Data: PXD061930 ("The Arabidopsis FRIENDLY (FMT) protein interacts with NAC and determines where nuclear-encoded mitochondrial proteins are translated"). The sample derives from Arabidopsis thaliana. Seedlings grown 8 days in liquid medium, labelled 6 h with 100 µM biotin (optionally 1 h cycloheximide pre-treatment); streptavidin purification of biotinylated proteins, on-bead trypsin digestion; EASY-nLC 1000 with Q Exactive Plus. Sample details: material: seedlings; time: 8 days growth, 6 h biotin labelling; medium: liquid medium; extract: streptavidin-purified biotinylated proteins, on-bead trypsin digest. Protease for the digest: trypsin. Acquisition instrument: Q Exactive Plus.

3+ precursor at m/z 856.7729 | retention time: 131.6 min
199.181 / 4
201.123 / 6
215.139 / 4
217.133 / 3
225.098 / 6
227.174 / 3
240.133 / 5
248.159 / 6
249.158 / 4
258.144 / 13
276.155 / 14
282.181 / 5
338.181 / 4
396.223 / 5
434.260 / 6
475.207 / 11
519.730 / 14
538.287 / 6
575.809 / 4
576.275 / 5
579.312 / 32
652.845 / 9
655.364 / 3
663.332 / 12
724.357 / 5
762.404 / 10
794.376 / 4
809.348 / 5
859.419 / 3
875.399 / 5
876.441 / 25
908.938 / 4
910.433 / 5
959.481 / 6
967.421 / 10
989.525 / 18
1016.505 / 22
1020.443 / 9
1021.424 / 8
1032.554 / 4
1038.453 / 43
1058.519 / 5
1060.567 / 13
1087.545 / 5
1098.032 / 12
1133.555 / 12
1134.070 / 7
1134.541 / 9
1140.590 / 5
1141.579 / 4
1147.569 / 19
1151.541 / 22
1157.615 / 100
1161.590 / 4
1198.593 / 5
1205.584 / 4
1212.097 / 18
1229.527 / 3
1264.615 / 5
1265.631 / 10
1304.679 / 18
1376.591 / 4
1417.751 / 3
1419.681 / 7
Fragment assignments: y2 +TK = 248.16 | y4 +SV = 434.26 | y6 +ND = 663.33 | y7 +V = 762.40 | y8 +N = 876.44 | y9 +I = 989.53 | y10 +A = 1060.57 | y11 +P = 1157.62 | y11²⁺ = 579.31 | y12 +F = 1304.68 | y12²⁺ = 652.85 | y13 +L = 1417.75 | b6 = 809.35 | b8 +TG = 967.42 | b9 +A = 1038.45 | b10 +L = 1151.54 | b11 +L = 1264.62 | y8-NH3 = 859.42 | y11-NH3 = 1140.59 | b9-H2O = 1020.44 | b9-NH3 = 1021.42 | b10-CH4SO = 1087.55 | a2 = 249.16 | internal LL-CO = 199.18 | internal VT = 201.12 | internal LL = 227.17 | internal PAI = 282.18 | internal PAIN = 396.22
Peptide candidates:
* LYQM(+15.99)QETGALLFPAINVNDSVTK: 99%
Calculated monoisotopic mass: 2567.2941 Da
Precursor mass error: +1.1 ppm
Bond coverage: 13 of 22
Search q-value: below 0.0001
Protein: Adenosylhomocysteinase 2 (SAHH2, Q9LK36)
Location: 213-235
Protein's organism: Arabidopsis thaliana
Neutral mass: 2567.297 Da
Order not shown by the fragments: L1-E6, T7-G8, N18-D19, S20-V21, T22-K23